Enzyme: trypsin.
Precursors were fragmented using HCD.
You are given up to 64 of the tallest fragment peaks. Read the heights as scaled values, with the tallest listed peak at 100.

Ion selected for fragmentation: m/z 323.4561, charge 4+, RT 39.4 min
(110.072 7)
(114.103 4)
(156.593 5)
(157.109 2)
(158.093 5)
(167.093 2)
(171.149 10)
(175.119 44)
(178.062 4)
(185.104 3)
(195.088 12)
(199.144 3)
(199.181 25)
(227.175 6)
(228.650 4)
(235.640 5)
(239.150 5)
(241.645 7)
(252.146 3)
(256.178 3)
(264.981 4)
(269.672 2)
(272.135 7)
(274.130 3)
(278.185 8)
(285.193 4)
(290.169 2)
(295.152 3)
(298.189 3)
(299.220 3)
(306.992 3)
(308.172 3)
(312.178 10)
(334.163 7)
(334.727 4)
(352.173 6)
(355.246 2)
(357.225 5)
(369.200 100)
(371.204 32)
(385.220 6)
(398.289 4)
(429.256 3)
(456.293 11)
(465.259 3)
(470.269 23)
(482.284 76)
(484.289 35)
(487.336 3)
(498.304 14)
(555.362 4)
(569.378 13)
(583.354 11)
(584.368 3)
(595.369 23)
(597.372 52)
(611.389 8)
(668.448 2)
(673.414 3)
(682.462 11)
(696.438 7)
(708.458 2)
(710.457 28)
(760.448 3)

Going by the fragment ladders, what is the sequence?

The precursor at m/z 323.4561 with charge 4+ has a neutral mass of 1289.795 Da.

y ions: C-terminus first, starting mass water plus a proton (19.018):
y1 175.119: +156.101 = R
y2 312.178: +137.059 = H
y3 369.200: +57.022 = G
y4 482.284: +113.084 = L/I
y5 595.369: +113.085 = L/I
y6 708.458: +113.089 = L/I
Subtracting the last y ion from MH+: 582.34 = residues not identified by this step

b ladder from the N-terminus, baseline proton = 1.007:
b2 199.144: +198.137 = tentatively V + V
b3 355.246: +156.102 = R
b4 470.269: +115.023 = D
b5 583.354: +113.085 = L/I
b6 696.438: +113.084 = L/I

Reading, N- to C-terminus: [198.137]RDLLLLGHR (unresolved stretches are given as masses). I and L are not distinguished.

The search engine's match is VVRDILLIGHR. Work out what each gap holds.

The gap of 198.137 is VV, calculated 198.137.
The whole peptide comes to 1289.793 Da, against 1289.795 measured.

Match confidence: 0.99
Annotated peaks: 175.119: y1, 312.178: y2, 156.593: y2²⁺, 369.200: y3, 185.104: y3²⁺, 482.284: y4, 241.645: y4²⁺, 595.369: y5, 298.189: y5²⁺, 708.458: y6, 199.144: b2, 355.246: b3, 470.269: b4, 235.640: b4²⁺, 583.354: b5, 696.438: b6, 157.109: y1-H2O, 158.093: y1-NH3, 295.152: y2-NH3, 352.173: y3-NH3, 465.259: y4-NH3, 171.149: a2, 555.362: a5, 668.448: a6, 167.093: GH-CO internal, 195.088: GH internal, 199.181: IL-CO internal, 227.175: IL internal, 256.178: VR internal, 272.135: RD internal, 308.172: IGH internal, 371.204: VRD internal, 385.220: RDI internal, 484.289: VRDI internal, 498.304: RDIL internal, 110.072: immonium H